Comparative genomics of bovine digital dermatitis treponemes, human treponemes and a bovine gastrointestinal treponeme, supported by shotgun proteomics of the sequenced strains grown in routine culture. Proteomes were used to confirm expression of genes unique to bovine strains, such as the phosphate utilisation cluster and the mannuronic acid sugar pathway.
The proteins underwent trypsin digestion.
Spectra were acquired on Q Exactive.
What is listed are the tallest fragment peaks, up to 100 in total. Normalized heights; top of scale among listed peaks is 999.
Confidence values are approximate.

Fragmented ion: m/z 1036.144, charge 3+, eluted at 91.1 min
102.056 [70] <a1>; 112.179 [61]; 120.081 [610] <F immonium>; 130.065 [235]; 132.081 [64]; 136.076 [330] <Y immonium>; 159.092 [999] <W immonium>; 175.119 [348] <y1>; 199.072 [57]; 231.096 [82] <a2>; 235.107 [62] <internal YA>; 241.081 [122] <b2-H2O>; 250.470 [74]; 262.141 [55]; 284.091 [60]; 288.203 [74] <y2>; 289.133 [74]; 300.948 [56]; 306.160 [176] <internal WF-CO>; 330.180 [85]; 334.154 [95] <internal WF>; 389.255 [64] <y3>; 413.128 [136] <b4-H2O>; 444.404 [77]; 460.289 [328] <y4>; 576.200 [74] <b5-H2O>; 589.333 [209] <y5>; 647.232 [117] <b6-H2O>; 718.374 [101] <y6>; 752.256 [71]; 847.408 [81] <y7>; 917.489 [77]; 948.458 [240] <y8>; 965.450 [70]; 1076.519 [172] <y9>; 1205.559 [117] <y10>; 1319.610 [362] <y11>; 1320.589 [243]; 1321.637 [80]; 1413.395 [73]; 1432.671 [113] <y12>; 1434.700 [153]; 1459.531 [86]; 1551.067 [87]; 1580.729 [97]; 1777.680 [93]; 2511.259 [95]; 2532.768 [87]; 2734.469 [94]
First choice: EEGDYASESFLIWFINEQTEEEATLR 90%
Modifications: none
Theoretical neutral mass: 3105.4091 Da
Cleavages seen: 12 of 25
Protein: Ferritin (ftnA, A0A0B7GY71)
Observed mass: 3105.410 Da
Order not shown by the fragments: E1-F14